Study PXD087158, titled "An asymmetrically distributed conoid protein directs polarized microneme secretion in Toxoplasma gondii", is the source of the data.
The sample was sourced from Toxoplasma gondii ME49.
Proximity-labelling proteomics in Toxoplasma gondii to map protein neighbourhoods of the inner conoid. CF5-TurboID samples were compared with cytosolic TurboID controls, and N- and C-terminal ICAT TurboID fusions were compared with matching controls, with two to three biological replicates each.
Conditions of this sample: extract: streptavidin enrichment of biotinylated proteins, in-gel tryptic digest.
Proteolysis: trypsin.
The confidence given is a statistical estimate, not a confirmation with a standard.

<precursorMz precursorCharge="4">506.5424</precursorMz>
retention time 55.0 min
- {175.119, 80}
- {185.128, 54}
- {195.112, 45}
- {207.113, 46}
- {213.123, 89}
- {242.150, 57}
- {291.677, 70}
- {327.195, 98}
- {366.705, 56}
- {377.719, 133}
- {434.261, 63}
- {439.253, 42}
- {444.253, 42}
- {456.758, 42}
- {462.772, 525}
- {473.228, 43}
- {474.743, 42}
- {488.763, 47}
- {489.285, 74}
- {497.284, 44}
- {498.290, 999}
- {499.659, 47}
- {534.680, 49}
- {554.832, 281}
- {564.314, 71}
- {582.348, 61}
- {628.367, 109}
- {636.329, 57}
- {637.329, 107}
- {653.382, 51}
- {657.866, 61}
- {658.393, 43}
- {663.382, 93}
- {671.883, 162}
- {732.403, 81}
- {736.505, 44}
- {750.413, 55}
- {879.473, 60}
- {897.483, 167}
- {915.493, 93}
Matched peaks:
175.119: y1
582.348: y5
291.677: y5^2
653.382: y6
327.195: y6^2
377.719: y7^2
434.261: y8^2
462.772: y9^2
498.290: y10^2
554.832: y11^2
628.367: y12^2
671.883: y13^2
915.493: b8
489.285: y10-H2O^2
564.314: b5-H2O
663.382: b6-H2O
750.413: b7-H2O
897.483: b8-H2O
185.128: int. IA
195.112: int. PP
242.150: int. IAG
Peptide candidates:
  EQKPVVSFIAGLTAPPGRR (confidence 99%)
Molecular formula: C91H151N27O25; Calculated mass: 2022.1374 Da; Matched intensity: 76%; Organism: Toxoplasma gondii; Observed mass: 2022.140 Da; Residues the ladder does not order: E1-V6, P15-R18